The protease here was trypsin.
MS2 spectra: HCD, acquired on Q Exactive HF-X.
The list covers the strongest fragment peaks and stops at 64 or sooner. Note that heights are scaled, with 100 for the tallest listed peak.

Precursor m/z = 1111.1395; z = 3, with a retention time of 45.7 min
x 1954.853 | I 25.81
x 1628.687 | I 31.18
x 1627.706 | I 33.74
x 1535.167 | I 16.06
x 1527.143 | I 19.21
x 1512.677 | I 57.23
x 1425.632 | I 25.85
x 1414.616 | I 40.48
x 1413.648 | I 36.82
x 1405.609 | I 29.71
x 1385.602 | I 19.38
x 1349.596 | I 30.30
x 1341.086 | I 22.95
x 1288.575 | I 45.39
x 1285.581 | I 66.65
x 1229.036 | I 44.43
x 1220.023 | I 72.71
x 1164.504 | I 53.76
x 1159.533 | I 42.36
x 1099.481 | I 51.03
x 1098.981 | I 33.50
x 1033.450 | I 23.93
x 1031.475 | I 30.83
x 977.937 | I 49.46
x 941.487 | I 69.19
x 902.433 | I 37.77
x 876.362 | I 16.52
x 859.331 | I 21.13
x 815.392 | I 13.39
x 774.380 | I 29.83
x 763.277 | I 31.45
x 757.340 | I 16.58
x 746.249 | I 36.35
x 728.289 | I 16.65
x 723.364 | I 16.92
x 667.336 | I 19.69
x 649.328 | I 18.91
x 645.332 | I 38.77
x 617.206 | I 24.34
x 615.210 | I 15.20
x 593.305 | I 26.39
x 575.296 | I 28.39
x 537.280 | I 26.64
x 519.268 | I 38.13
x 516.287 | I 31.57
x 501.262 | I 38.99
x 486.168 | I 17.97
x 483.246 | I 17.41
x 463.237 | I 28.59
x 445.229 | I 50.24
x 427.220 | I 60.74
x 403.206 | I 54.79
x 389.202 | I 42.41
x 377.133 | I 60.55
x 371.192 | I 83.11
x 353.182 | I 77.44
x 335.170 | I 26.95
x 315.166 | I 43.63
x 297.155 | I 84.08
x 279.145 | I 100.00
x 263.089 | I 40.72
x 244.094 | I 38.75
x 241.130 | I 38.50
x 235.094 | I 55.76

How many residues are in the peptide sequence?
29 residues.

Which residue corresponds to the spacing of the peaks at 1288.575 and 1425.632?
Between the peaks lies a gap of 137.057, matching histidine (H), for which the residue mass is 137.059.

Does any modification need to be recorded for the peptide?
No modifications to list.

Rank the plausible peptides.
MMNEGAEIQMNQGGNVDSHEQEQEEINNR (very strong)

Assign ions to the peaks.
y3 403.206 | y4 516.287 | y5 645.332 | y6 774.380 | y7 902.433 | y8 1031.475 | y9 1159.533 | y10 1288.575 | y11 1425.632 | y12 1512.677 | y13 1627.706 | y17 1954.853 | y17²⁺ 977.937 | y19²⁺ 1098.981 | y20²⁺ 1164.504 | y23²⁺ 1349.596 | y27²⁺ 1535.167 | b2 263.089 | b3 377.133 | b7 763.277 | b8 876.362 | y6-NH3 757.340 | y18-NH3²⁺ 1033.450 | y21-NH3²⁺ 1220.023 | y23-NH3²⁺ 1341.086 | b6-NH3 617.206 | b7-NH3 746.249 | b8-NH3 859.331 | a2 235.094 | internal-NE 244.094 | internal-EIQ-H2O 353.182 | internal-EIQ 371.192 | y19²⁺+i 1099.481

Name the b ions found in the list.
b2, b3, b7 and b8.

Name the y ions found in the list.
y3, y4, y5, y6, y7, y8, y9, y10, y11, y12, y13, y17, y19, y20, y23 and y27.

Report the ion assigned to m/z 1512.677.
m/z: 1512.677 | Ion: y12 | Description: the last 12 residues (SHEQEQEEINNR), charge 1+